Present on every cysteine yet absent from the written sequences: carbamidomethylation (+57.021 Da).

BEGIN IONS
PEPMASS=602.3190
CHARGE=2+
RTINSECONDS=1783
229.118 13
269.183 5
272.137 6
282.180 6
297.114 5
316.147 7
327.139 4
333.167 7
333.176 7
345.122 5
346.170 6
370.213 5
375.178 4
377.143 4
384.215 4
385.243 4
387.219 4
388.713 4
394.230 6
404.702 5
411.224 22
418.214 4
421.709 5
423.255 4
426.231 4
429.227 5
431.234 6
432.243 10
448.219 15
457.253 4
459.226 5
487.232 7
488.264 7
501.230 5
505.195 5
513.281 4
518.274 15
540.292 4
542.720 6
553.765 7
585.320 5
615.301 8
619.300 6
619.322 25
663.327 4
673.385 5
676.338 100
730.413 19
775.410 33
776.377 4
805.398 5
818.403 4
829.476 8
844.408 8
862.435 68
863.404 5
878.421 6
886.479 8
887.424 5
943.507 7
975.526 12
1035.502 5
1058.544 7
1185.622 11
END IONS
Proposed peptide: DILSVGTSAGGAR (99%)
PTMs: none
Molecular formula: C49H86N16O19
Monoisotopic mass: 1202.6255 Da
Matched intensity: 50%
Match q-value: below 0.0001
Protein match: HipA-family phosphatidylinositol 3/4-kinase (CCNA_02858, A0A0H3CA56)
Residues: 164-176
Species: Caulobacter vibrioides
Order taken from the database: D1-I2, A9-R13
Annotated peaks:
676.34	y8
862.44	y10
775.41	y9
619.32	y7
411.22	b4-H2O
518.27	y6
229.12	b2
975.53	y11
488.26	y11^2
431.23	y5
585.32	b6
429.23	b4

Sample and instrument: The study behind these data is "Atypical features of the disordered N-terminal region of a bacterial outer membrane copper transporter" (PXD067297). Origin (species): Caulobacter vibrioides NA1000. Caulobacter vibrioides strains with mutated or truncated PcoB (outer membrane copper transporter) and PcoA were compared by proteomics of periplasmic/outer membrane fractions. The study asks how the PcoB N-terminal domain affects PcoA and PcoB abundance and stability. The protease used was trypsin. Instrument: timsTOF Pro.